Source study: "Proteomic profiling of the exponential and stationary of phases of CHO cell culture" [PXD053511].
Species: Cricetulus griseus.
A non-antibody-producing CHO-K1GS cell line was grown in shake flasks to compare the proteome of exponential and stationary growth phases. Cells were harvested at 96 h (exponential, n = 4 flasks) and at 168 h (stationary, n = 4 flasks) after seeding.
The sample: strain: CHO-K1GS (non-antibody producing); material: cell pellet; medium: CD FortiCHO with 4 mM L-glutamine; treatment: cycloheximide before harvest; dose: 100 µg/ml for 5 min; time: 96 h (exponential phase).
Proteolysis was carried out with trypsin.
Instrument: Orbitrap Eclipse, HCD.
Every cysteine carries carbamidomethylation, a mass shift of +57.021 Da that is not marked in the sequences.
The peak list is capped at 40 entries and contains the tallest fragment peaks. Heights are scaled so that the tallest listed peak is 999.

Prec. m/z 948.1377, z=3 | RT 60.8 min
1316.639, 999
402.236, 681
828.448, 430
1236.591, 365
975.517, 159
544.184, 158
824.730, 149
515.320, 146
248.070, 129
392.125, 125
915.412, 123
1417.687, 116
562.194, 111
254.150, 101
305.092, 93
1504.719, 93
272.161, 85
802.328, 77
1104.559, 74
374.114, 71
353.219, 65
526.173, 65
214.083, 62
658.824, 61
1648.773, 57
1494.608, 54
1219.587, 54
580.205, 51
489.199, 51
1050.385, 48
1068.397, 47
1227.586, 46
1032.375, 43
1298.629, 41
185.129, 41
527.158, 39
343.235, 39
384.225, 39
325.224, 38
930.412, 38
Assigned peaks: none made
Match: no peptide assigned
Precursor neutral mass: 2841.391 Da